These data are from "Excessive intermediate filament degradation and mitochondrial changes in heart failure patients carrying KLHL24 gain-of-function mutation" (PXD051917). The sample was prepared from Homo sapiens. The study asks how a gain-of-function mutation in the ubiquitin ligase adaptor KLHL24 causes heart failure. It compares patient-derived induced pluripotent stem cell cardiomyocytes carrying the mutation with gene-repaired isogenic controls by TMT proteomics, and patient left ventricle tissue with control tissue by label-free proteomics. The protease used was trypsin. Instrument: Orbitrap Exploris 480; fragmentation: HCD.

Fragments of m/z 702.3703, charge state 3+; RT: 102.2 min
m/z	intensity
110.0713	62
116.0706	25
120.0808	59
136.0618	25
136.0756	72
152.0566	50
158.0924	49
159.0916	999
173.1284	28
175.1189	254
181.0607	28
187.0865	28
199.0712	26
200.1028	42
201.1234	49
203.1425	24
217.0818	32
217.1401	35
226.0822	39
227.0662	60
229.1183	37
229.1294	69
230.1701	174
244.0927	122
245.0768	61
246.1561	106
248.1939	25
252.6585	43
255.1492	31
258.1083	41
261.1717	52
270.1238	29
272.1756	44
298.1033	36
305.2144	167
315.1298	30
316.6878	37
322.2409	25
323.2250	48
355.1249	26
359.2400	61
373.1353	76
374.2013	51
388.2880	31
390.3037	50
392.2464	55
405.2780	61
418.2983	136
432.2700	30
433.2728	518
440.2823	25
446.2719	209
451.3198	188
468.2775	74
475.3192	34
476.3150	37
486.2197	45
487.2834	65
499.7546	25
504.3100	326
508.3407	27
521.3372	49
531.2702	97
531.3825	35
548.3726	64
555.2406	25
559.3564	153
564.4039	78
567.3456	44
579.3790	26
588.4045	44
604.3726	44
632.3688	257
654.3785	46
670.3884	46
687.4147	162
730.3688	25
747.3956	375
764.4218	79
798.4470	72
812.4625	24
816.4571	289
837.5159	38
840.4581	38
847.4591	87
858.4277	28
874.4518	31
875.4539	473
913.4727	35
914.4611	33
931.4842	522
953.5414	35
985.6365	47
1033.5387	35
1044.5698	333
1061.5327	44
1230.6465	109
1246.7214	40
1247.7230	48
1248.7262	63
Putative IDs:
- [+304.2071]-QAQDQWLDEQLSIAR, 0.99
Mods: a TMTpro tag on the N-terminus; Chemical formula: C85[13C]7H146N24[15N]2O30; Calculated mass: 2104.0874 Da; Bond coverage: 14 of 14; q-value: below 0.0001; Measured neutral mass: 2104.089 Da
Assignments: 159.09 [W immonium], 931.48 [y8], 433.27 [b1], 875.45 [b5], 747.40 [b4], 1044.57 [y9], 504.31 [b2], 816.46 [y7], 632.37 [b3], 175.12 [y1], 446.27 [y4], 305.21 [tag ion], 687.41 [y6], 559.36 [y5], 244.09 [internal-QD], 1230.65 [y10], 246.16 [y2], 847.46 [a5], 373.14 [internal-DEQ], 798.45 [y7-18], 229.13 [y2-17], 487.28 [b2-17], 405.28 [a1], 359.24 [y3], 245.08 [internal-DE], 227.07 [internal-DE-18], 201.12 [internal-LS], 158.09 [y1-17], 670.39 [y6-17], 486.22 [internal-LDEQ], 1061.53 [b6], 604.37 [a3], 200.10 [internal-AQ], 258.11 [internal-EQ], 476.32 [a2], 229.12 [internal-LD], 913.47 [y8-18], 1033.54 [a6], 914.46 [y8-17], 217.08 [internal-DE-28], 315.13 [internal-AQD], 173.13 [internal-LS-28], 858.43 [b5-17], 355.12 [internal-DEQ-18], 730.37 [b4-17]